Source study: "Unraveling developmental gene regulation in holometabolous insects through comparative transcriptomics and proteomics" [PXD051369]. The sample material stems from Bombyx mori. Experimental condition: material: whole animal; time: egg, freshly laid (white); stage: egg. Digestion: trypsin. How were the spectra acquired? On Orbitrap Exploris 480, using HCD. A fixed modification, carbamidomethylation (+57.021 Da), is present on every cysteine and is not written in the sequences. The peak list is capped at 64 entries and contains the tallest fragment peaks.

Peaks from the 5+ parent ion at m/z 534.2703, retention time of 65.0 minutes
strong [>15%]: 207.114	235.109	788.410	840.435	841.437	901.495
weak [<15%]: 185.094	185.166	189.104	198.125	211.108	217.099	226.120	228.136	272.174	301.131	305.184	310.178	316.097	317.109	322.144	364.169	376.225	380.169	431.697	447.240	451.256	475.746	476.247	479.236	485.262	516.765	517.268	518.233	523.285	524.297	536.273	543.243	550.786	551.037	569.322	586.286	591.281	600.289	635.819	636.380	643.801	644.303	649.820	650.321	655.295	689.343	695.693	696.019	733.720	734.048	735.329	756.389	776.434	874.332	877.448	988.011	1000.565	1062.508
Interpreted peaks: 310.178 (y2), 447.240 (y3), 689.343 (y5), 788.410 (y6), 901.495 (y7), 451.256 (y7++), 1000.565 (y8), 569.322 (y9++), 733.720 (y18+++), 235.109 (b2), 217.099 (b2-H2O), 364.169 (b3-H2O), 207.114 (a2), 185.094 (internal SP), 198.125 (internal PQ-CO), 226.120 (internal PQ), 301.131 (internal HY), 322.144 (internal SFS), 380.169 (internal QNH)
Best hit: FSFSPQEQNHQVTHVIVNQHYK
Confidence: high, 90%
Formula: C120H175N35O35; Calculated mass: 2666.2990 Da; Precursor error: +6.0 ppm; Bonds covered: 9 of 21; Measured neutral mass: 2666.315 Da
Another precursor seems to contribute: VQGM[Oxidation]LFAGTK, 2+, precursor 534.28. Ions: 228.136 (b2), 305.184 (y3), 376.225 (y4), 636.380 (y6), 840.435 (y8)